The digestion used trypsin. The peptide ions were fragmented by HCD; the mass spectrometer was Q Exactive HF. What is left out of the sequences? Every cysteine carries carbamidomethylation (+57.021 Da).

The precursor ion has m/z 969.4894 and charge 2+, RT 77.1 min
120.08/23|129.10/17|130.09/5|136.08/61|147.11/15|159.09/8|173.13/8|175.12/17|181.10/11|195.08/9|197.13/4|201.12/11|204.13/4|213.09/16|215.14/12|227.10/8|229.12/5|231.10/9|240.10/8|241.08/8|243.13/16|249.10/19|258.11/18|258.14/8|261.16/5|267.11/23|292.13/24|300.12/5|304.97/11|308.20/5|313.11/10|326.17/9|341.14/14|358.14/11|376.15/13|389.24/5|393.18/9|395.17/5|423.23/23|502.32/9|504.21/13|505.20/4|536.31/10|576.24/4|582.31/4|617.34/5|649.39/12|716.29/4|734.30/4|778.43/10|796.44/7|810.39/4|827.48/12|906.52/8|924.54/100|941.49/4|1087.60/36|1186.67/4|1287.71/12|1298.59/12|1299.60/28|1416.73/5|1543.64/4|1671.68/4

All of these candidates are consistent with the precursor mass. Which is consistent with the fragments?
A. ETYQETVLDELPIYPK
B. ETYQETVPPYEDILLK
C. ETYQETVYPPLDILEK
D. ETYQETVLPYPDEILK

Best fit: C
b and y ions that find a matching peak: 5 for A, 5 for B, 10 for C and 7 for D.

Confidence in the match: very high
Peak annotations: 129.10 [y1-H2O] | 130.09 [y1-NH3] | 136.08 [Y immonium] | 147.11 [y1] | 173.13 [int. TV-CO] | 201.12 [int. TV] | 213.09 [b2-H2O] | 215.14 [int. LE-CO] | 229.12 [int. LD] | 231.10 [b2] | 240.10 [int. QE-H2O] | 243.13 [int. LE] | 258.11 [int. QE] | 258.14 [y2-H2O] | 292.13 [int. YQ] | 308.20 [int. PPL] | 326.17 [int. PLD] | 376.15 [b3-H2O] | 389.24 [y3] | 393.18 [int. TYQ] | 423.23 [int. PPLD] | 502.32 [y4] | 504.21 [b4-H2O] | 536.31 [int. PPLDI] | 617.34 [y5] | 649.39 [int. PPLDIL] | 734.30 [b6-H2O] | 827.48 [y7] | 906.52 [y8-H2O] | 924.54 [y8] | 1087.60 [y9] | 1186.67 [y10] | 1287.71 [y11]